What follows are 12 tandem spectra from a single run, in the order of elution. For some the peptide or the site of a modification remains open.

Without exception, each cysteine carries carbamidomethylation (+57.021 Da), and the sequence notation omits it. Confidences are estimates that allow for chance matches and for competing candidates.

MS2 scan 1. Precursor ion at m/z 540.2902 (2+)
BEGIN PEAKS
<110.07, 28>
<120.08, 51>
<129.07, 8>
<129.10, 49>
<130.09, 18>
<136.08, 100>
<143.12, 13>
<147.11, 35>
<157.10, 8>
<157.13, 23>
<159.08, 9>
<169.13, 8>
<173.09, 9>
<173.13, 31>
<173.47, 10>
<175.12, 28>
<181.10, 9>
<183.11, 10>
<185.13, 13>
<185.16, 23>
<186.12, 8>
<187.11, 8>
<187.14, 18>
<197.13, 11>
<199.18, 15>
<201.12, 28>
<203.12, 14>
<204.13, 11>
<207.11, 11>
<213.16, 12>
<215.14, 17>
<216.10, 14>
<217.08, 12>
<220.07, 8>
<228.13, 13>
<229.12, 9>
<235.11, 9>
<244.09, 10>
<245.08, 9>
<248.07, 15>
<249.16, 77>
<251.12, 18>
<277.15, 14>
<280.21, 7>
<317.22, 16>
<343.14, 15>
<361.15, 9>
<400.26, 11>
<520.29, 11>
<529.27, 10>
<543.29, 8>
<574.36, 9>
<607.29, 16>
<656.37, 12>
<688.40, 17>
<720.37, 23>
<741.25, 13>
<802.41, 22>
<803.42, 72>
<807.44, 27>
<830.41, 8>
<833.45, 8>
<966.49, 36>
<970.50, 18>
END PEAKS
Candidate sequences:
1) IYDNGTVGLK (95%)
Formula: C48H78N12O16; Cleavages seen: 6 of 9; Residues whose order the peaks leave open: G5-V7, G8-L9
Fragment matches: y1 147.11; y3 317.22; y6 574.36; y7 688.40; y8 803.42; y9 966.49; b2 277.15; y1-H2O 129.10; y1-NH3 130.09; a2 249.16; Y immonium 136.08

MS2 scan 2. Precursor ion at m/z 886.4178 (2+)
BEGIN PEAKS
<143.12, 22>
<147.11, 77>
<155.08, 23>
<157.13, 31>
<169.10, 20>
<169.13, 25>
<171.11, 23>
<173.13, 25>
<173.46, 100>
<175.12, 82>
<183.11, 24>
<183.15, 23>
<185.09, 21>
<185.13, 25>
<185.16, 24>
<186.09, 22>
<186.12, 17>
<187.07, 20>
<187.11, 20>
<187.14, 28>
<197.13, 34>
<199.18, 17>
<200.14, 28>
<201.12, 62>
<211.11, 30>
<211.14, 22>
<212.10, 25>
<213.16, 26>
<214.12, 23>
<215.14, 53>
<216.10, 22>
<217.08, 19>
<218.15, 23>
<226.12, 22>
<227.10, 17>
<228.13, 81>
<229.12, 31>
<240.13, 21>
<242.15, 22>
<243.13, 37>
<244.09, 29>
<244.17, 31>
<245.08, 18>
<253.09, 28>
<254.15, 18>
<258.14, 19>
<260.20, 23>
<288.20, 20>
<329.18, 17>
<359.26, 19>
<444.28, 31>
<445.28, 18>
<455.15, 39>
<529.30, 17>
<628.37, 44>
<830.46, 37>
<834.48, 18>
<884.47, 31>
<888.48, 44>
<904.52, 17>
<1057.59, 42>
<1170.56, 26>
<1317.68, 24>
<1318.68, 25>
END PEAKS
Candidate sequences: no peptide assigned

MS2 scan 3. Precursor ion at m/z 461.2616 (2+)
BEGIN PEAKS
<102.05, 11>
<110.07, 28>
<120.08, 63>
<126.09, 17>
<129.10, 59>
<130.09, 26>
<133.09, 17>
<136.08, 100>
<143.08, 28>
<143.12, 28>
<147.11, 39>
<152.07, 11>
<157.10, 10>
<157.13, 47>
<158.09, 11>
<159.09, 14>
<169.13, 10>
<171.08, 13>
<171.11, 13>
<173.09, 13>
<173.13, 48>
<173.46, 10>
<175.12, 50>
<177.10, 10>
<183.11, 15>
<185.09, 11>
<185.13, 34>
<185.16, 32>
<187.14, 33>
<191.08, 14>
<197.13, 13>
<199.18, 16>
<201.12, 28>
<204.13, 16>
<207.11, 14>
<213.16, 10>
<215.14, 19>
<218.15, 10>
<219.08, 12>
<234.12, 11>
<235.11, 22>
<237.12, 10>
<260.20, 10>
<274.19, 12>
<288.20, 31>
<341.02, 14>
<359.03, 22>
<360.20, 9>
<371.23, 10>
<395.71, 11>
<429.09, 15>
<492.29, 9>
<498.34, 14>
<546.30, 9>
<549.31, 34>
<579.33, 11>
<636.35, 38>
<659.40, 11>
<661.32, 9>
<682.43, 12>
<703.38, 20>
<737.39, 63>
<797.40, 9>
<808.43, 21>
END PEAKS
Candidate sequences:
1) LATSGGFLR (98%)
Formula: C41H68N12O12; Cleavages seen: 7 of 8; Residues whose order the peaks leave open: G6-F7
Fragment matches: y1 175.12; y2 288.20; y4 492.29; y5 549.31; y6 636.35; y7 737.39; y8 808.43; b2 185.13; y1-NH3 158.09; y7-H2O(2+) 360.20; y8-H2O(2+) 395.71; a2 157.13; F immonium 120.08

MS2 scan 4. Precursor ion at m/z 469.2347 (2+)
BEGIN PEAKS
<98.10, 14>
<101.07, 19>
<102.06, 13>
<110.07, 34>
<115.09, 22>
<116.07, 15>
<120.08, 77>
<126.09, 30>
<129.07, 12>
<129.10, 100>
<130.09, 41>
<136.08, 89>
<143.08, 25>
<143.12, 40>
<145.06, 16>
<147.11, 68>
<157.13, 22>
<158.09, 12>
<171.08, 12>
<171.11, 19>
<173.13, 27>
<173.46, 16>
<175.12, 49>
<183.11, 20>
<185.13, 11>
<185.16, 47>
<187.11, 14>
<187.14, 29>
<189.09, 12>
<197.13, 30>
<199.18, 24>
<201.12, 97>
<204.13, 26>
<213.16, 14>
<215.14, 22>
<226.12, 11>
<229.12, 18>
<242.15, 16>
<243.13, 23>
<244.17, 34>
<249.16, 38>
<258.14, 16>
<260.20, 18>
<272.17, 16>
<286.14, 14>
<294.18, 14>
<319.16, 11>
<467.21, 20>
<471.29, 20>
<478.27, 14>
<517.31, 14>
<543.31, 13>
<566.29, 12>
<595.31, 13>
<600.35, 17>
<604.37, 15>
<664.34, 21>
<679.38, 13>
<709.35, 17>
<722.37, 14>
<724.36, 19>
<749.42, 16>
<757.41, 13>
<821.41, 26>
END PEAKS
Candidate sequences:
1) DINYLDGK (70%)
Fragment matches: y1 147.11; y2 204.13; y3 319.16; y5 595.31; y6 709.35; b2 229.12; y1-H2O 129.10; y1-NH3 130.09; y2-NH3 187.11; a2 201.12; internal LDG 286.14; Y immonium 136.08

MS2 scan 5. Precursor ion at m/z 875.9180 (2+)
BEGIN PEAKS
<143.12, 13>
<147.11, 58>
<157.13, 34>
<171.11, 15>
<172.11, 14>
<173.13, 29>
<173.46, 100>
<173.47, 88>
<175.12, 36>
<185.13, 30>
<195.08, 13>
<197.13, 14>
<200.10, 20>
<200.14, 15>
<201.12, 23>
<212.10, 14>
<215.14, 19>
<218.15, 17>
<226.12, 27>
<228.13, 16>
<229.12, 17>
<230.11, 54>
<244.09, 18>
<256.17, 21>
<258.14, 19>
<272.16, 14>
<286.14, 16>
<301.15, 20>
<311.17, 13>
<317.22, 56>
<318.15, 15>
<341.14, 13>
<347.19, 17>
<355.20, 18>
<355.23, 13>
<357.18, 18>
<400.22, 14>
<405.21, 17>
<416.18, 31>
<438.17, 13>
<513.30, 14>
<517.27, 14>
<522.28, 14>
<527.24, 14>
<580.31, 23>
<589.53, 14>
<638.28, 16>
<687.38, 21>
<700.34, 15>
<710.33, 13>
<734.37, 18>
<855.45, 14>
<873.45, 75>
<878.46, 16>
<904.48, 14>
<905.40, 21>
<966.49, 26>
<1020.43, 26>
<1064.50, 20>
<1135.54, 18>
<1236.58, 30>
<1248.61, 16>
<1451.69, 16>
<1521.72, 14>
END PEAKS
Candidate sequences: no peptide assigned

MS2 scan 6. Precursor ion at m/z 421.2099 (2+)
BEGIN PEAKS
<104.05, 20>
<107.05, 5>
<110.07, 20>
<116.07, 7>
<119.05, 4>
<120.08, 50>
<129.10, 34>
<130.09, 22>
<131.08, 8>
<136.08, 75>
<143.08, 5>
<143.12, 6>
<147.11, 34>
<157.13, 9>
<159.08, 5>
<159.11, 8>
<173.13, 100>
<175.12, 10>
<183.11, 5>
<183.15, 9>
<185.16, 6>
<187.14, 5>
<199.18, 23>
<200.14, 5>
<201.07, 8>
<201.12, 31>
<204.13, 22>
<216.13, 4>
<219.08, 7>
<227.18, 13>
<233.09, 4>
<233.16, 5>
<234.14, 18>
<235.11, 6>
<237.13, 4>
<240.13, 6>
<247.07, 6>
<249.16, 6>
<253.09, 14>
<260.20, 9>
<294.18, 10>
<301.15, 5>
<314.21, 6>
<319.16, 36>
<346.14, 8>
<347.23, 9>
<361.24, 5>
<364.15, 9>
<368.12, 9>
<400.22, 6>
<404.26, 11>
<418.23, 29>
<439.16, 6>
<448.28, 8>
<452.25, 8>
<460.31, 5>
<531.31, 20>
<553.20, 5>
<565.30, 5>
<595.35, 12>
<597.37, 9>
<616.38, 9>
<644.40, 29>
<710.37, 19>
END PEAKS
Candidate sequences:
1) MDFTLSK (95%)
Formula: C37H60N8O12S; Cleavages seen: 6 of 6; Residues whose order the peaks leave open: none
Fragment matches: y1 147.11; y2 234.14; y3 347.23; y4 448.28; y5 595.35; y6 710.37; b2 247.07; y1-H2O 129.10; y1-NH3 130.09; y2-H2O 216.13; a2 219.08; internal DFT-H2O 346.14; internal DFT 364.15; M immonium 104.05; F immonium 120.08

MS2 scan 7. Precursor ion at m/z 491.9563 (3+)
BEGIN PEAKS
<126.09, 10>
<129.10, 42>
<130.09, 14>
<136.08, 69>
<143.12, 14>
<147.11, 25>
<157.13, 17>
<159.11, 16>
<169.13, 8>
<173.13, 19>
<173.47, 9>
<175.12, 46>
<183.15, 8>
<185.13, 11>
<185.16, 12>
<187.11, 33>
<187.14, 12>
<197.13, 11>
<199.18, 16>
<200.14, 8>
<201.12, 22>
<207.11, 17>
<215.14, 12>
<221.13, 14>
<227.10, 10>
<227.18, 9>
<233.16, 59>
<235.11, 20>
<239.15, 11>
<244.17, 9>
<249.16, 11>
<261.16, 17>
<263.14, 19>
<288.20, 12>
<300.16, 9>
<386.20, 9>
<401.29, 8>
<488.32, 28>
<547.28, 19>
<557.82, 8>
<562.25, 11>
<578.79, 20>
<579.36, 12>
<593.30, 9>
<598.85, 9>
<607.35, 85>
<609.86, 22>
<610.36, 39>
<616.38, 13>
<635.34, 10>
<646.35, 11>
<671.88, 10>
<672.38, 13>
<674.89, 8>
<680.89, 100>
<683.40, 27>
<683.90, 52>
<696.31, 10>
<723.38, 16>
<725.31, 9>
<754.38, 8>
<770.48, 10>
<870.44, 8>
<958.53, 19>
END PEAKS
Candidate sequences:
1) IFVRPSGTQSLLR (99%)
Formula: C66H112N20O18; Cleavages seen: 9 of 12; Residues whose order the peaks leave open: P5-T8
Fragment matches: y1 175.12; y2 288.20; y3 401.29; y4 488.32; y5 616.38; y9 958.53; y10(2+) 557.82; y11(2+) 607.35; y12(2+) 680.89; b2 261.16; y11-NH3(2+) 598.85; y12-H2O(2+) 671.88; y12-NH3(2+) 672.38; a2 233.16

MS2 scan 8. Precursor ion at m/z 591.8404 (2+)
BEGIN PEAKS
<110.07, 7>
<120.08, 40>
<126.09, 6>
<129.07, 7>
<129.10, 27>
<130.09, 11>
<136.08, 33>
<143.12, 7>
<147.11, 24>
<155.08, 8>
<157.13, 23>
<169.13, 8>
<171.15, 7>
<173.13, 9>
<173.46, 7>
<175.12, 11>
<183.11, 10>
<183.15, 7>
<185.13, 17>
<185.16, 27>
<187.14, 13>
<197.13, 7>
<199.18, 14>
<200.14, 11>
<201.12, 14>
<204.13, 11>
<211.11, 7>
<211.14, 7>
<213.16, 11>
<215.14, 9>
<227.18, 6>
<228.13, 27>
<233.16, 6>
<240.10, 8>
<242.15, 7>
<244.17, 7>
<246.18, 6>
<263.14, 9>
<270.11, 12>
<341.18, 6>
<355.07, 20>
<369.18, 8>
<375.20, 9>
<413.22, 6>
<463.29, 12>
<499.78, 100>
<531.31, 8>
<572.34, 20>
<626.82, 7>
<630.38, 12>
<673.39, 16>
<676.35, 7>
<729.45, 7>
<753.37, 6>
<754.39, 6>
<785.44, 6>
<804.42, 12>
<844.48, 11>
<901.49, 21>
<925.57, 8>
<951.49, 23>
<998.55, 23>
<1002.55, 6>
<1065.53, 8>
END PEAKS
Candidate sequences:
1) AIPQLEVLDGK (75%)
Fragment matches: y1 147.11; y2 204.13; y5 531.31; y8 901.49; y9 998.55; y9(2+) 499.78; b2 185.13; y1-H2O 129.10; y1-NH3 130.09; a2 157.13

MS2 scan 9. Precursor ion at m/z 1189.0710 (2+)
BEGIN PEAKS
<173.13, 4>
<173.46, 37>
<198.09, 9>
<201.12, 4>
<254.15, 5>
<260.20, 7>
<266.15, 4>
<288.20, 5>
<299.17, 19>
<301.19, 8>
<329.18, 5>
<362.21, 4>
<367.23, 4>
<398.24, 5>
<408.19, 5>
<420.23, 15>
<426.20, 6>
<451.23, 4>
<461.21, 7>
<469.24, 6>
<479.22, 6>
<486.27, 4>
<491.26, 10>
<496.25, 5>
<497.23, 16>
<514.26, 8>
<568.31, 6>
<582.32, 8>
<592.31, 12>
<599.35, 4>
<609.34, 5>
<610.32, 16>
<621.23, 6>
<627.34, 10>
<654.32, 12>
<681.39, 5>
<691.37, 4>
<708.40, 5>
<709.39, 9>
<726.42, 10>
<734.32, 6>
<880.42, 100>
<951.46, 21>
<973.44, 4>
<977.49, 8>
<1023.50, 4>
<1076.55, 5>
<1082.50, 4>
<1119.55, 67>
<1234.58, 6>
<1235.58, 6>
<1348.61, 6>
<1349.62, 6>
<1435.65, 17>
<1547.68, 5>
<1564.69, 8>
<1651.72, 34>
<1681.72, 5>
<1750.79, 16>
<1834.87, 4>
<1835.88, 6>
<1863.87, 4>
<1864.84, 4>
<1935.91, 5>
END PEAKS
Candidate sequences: no peptide assigned

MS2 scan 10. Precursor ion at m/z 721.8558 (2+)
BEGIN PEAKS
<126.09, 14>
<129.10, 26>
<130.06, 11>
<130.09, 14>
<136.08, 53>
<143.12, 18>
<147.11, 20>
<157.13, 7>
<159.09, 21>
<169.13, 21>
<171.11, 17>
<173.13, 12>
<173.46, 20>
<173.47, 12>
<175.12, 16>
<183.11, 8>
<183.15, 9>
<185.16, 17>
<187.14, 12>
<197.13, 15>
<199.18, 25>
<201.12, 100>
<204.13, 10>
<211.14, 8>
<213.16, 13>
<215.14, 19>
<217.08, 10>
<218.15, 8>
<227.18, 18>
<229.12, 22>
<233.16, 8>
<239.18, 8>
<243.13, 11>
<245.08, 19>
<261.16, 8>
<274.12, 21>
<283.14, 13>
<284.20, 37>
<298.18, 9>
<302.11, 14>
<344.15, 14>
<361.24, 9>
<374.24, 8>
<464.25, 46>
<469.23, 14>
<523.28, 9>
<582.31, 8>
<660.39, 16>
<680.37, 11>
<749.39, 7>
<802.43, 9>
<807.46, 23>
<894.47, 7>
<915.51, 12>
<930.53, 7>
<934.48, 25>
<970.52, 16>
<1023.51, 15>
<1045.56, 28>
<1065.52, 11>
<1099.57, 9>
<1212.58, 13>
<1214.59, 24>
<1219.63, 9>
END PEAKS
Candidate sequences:
1) DIDEYFGLETLK (98%)
Formula: C66H99N13O23; Cleavages seen: 7 of 11; Residues whose order the peaks leave open: D1-I2, G7-E9, T10-L11
Fragment matches: y1 147.11; y3 361.24; y6 660.39; y7 807.46; y8 970.52; y9 1099.57; y10 1214.59; b2 229.12; b3 344.15; y1-H2O 129.10; y1-NH3 130.09; a2 201.12; Y immonium 136.08

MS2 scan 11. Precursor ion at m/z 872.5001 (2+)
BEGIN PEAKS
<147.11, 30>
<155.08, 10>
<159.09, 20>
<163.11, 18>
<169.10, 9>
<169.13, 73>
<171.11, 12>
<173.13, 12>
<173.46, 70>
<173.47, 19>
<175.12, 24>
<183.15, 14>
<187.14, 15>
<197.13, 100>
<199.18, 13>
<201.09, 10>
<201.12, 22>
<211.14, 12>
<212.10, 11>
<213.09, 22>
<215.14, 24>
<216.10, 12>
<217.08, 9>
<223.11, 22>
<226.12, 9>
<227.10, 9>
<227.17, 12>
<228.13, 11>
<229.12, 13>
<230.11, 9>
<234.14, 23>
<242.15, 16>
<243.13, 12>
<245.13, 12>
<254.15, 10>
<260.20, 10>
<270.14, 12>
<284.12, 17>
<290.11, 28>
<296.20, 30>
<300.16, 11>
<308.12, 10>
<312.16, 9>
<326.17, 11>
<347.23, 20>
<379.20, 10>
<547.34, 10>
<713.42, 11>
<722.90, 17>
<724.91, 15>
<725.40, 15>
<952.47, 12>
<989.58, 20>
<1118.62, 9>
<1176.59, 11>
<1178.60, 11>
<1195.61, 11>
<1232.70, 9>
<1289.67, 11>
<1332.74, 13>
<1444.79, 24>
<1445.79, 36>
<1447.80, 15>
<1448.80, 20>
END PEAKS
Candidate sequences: no reliable match

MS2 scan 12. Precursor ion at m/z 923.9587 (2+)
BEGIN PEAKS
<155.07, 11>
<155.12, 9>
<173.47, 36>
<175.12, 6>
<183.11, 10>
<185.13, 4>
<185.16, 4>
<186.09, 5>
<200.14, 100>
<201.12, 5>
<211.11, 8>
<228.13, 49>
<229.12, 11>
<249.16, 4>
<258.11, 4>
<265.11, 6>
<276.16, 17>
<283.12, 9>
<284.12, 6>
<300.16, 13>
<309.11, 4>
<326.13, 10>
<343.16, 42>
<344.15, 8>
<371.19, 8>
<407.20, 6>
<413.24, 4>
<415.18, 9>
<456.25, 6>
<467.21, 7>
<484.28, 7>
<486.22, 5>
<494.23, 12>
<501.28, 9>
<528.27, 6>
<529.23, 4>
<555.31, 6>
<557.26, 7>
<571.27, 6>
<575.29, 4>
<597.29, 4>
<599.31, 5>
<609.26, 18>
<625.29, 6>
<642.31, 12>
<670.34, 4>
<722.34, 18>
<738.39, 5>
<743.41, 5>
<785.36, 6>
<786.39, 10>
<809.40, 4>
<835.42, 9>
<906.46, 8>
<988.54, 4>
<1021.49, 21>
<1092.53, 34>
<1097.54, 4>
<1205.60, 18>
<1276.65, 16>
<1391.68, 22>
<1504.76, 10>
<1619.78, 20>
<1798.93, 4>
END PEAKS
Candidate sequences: unknown

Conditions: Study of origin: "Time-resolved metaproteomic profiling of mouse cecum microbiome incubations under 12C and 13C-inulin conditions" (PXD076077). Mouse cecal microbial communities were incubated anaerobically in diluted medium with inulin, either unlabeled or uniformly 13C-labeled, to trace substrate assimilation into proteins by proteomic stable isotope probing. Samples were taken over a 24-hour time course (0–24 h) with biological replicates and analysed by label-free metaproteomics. Cleavage enzyme: trypsin. MS/MS on Orbitrap Fusion, fragmentation by HCD.